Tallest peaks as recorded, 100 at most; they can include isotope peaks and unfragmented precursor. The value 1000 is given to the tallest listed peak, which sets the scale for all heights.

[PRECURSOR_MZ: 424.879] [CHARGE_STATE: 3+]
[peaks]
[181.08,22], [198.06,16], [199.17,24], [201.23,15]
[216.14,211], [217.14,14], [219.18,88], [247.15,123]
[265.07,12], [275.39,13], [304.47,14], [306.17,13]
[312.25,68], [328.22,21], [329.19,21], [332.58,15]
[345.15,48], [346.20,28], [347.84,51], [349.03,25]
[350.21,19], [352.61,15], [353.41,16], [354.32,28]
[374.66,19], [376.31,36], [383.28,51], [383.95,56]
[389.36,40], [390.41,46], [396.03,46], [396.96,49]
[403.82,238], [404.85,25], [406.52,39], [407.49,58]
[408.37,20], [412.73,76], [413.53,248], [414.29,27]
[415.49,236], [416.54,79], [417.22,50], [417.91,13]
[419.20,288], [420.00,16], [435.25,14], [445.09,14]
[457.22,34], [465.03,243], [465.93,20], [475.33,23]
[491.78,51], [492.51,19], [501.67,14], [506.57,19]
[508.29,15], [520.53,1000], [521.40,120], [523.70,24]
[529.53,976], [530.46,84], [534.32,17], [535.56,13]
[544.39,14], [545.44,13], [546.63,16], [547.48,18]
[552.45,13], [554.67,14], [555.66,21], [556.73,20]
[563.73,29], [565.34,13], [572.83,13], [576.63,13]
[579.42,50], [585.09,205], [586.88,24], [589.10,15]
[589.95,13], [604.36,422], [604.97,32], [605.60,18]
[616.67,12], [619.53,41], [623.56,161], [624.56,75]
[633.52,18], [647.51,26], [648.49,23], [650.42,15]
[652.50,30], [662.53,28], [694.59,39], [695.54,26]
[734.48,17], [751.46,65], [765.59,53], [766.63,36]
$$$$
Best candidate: SQEYAAPHIEK
Match confidence: 99%
Mods: none
Matched intensity: 45%
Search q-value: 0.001
Observed mass: 1271.615 Da
Stretches of unproven order: S1-Q2, P7-H8, I9-K11
Labelled peaks:
389.36	y3
623.56	y5
694.59	y6
765.59	y7
465.03	y8++
529.53	y9++
216.14	b2
345.15	b3
579.42	b5
520.53	y9-H2O++
419.20	precursor-H2O+++
624.56	y5 M+1

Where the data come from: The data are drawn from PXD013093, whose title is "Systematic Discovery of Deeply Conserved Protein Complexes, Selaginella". Taxonomy: Selaginella moellendorffii. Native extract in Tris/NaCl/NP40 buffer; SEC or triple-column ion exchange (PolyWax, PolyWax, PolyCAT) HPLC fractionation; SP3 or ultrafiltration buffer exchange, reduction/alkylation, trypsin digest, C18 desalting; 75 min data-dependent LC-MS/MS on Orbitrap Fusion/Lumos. Experimental condition: run type: fraction series; material: green tissue; extract: native protein extract, size exclusion chromatography; fraction: SEC fraction 03. Proteins were subjected to digestion with trypsin. Instrument of acquisition: Orbitrap Fusion Lumos. Low-resolution MS/MS; allow 0.5 m/z on fragment masses.